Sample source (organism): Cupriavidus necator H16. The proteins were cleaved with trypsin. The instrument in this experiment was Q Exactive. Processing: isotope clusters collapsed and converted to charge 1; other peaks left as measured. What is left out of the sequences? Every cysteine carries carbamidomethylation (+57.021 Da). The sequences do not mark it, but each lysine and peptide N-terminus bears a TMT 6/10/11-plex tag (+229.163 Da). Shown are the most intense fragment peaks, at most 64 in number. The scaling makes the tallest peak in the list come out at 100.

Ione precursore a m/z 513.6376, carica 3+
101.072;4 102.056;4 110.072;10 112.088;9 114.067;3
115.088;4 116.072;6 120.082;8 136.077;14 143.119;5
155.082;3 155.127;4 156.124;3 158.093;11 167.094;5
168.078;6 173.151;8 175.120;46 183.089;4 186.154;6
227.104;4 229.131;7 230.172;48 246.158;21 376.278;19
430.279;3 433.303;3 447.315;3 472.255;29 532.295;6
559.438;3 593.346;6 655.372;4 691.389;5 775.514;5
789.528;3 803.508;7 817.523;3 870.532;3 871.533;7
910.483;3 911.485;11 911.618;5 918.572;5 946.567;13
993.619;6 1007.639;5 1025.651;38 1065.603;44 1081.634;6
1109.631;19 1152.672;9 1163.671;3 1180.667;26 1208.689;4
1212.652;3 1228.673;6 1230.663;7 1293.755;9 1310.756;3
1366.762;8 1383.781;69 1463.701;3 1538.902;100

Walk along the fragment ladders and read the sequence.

The precursor appears at m/z 513.6376 with charge 3+; its neutral mass is 1537.891 Da.

Stepping through the y ions from the C-terminus, beginning from water plus a proton (19.018):
y1 175.120: +156.102 = R
y2 246.158: +71.038 = A
y4 430.279: +184.121 = a gap consistent with A + L/I
y5 593.346: +163.067 = Y
y(n) 1208.689: +615.343 = residues not identified by this step
Difference between MH+ and the last y ion: 330.21 = T with the terminal +229.16

b-ion series, N-terminus onward, starting at 1.007 (a proton):
b(n) 817.523: +816.516 = residues not identified by this step
b(n) 946.567: +129.044 = E
b(n) 1109.631: +163.064 = Y
b(n) 1180.667: +71.036 = A
b(n) 1293.755: +113.088 = L/I
MH+ - H2O - last b ion: 227.13 = a gap consistent with A + R, or L/I + N, or Q + V

b 817.523 plus y 1208.689 differs from the neutral mass plus two protons by 486.31 = a gap consistent with E + K(+229.16)

These singly charged ions give only part of the sequence: T[gap 486.31]EYALAR. Mass does not tell L from I, so L stands for either.

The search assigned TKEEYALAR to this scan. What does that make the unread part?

- K[TMT6plex]E: calculated 486.300, observed 486.31
The whole peptide comes to 1537.887 Da, against 1537.891 measured.

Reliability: almost certain
Identified fragments:
mz,ion
175.120,y(1)
246.158,y(2)
430.279,y(4)
593.346,y(5)
1208.689,y(8)
817.523,b(3)
946.567,b(4)
1109.631,b(5)
1180.667,b(6)
1293.755,b(7)
158.093,y(1)-17
229.131,y(2)-17
789.528,a(3)
918.572,a(4)
1081.634,a(5)
1152.672,a(6)
1538.902,precursor
102.056,immonium E
112.088,immonium R-17
136.077,immonium Y
230.172,tag ion